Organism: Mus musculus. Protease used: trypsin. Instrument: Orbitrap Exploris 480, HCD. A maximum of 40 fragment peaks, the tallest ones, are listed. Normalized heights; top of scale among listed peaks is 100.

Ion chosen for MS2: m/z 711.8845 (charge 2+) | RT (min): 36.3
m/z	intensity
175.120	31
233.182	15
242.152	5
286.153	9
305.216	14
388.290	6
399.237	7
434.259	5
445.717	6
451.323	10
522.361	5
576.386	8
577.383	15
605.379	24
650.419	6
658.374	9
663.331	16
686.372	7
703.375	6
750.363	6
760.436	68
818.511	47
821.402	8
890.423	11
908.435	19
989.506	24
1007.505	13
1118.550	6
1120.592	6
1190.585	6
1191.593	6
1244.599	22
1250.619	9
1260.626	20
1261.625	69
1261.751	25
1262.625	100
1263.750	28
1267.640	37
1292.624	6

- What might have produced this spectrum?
  (tmtpro)-ENDSASVIQR 99%

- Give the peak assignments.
  y1 175.12 | y2-NH3 286.15 | cleaved tag 305.22 | y3-NH3 399.24 | b1 434.26 | b3 663.33 | precursor-NH3²⁺ 703.38 | b4 750.36 | y7 760.44 | b5 821.40 | b6-H2O 890.42 | b6 908.44 | y9 989.51 | b7 1007.51 | b8 1120.59

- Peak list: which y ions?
  y1, y7 and y9.

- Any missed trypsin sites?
  No.

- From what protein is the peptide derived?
  NMDA receptor synaptonuclear signaling and neuronal migration factor (Nsmf, Q99NF2), residues 253 to 262.